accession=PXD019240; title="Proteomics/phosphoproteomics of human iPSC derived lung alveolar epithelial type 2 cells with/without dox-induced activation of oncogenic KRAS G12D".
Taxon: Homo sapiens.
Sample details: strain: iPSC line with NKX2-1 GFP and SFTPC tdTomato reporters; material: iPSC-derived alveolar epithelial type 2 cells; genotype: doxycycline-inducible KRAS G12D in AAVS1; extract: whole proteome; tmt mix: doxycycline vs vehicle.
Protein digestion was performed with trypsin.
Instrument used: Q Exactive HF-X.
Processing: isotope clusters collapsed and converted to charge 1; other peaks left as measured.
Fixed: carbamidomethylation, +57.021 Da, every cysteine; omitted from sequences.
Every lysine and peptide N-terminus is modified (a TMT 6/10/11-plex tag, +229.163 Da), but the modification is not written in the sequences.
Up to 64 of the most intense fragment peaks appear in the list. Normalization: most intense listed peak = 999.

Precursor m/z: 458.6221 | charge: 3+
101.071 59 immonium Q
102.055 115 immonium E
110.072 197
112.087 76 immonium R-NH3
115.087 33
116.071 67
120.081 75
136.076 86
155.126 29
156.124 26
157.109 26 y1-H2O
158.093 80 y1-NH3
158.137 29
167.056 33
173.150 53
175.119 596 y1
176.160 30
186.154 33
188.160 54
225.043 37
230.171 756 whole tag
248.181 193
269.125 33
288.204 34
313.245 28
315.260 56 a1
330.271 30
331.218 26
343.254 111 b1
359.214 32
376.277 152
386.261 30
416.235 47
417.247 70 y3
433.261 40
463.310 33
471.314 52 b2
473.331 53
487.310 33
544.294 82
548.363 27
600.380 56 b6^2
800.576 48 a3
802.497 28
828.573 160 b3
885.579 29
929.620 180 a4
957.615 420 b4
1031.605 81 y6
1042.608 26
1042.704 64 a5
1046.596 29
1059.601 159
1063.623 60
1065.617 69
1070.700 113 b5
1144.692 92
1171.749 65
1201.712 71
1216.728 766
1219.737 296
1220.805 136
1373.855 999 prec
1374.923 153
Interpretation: LQKEIER
Confidence: leaning
Other contenders: IQKELER (doubtful)
The sequence fits with Ile and with Leu.
Neutral mass: 1372.844 Da